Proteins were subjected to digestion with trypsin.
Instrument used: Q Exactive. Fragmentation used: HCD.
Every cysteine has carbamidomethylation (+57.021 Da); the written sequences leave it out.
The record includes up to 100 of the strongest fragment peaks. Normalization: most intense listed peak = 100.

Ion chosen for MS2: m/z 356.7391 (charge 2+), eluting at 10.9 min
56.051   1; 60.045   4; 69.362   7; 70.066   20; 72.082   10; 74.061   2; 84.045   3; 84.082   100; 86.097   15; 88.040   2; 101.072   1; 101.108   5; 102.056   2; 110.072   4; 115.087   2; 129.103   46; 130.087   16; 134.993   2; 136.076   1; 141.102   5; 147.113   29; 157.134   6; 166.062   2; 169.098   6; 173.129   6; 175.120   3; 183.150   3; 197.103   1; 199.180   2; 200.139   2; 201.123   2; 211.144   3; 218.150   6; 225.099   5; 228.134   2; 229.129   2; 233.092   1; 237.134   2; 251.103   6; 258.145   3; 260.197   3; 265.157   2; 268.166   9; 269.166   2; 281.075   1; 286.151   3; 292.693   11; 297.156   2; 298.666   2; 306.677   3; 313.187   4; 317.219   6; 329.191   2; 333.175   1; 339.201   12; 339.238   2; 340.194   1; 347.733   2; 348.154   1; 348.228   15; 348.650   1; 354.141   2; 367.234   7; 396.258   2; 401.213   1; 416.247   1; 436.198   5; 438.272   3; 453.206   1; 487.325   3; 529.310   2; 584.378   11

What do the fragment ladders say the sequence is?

Given a precursor m/z of 356.7391 and a charge of 2+, the neutral mass equals 711.464 Da.

Starting from water plus a proton (19.018), the y series reads from the C-terminus:
y1 147.113: +128.095 = K
y2 218.150: +71.037 = A
y3 317.219: +99.069 = V
y5 487.325: +170.106 = a gap that may be A + V, or G + L/I (this step gives no order)
y6 584.378: +97.053 = P
Beyond the last y ion, up to the whole peptide (MH+): 128.09 = K

Reading, N- to C-terminus: KP<gap 170.106>VAK (unresolved stretches are given as masses).

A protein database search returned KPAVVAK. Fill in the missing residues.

- AV: calculated 170.106, observed 170.106
Peptide mass: 711.464 Da (calculated).

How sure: confident
Assignments: 147.11 is y1, 218.15 is y2, 317.22 is y3, 487.33 is y5, 584.38 is y6, 292.69 is y6^2, 396.26 is b4, 129.10 is y1-H2O, 130.09 is y1-NH3, 200.14 is y2-H2O, 201.12 is y2-NH3, 101.11 is a1, 347.73 is p-H2O^2, 348.23 is p-NH3^2, 268.17 is PAV internal, 367.23 is PAVV internal, 438.27 is PAVVA internal, 70.07 is P immonium, 72.08 is V immonium, 84.08 is K-NH3 immonium